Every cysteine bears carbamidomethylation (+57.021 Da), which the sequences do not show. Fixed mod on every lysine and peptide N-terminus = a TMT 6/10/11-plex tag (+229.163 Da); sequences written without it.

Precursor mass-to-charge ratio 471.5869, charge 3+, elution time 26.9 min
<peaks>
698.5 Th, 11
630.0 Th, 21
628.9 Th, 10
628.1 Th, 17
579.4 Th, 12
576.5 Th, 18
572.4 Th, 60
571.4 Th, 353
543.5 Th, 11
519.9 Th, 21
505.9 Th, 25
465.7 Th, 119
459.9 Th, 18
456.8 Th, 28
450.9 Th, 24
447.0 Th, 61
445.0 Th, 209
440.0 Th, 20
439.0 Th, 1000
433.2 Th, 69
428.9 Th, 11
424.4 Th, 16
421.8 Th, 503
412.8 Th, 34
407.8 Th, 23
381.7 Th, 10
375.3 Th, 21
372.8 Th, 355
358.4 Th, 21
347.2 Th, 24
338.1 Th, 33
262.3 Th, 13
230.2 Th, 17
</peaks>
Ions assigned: 375.3: y3+, 519.9: b7++, 439.0: precursor-H3PO4+++, 465.7: precursor-H2O+++
Proposed sequence: SLPTSRS(ph)LSR - unlikely, 30%; alternatively SLPTS(ph)RSLSR - unlikely, 30%; alternatively S(ph)LPTSRSLSR - unlikely, 20%; alternatively SLPT(ph)SRSLSR - unlikely, 10%
The peaks do not settle the modification site.
Protein's organism: Mus musculus
Neutral mass: 1411.739 Da

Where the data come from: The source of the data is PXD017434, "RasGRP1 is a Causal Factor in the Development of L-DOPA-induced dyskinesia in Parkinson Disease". The sample derives from Mus musculus. The sample: material: striatum; treatment: L-DOPA; extract: phosphopeptide enrichment (Fe-NTA). The proteins were cleaved with trypsin. The mass spectrometer used was Orbitrap Fusion, with CID as the fragmentation method. Low-resolution MS/MS; allow 0.5 m/z on fragment masses.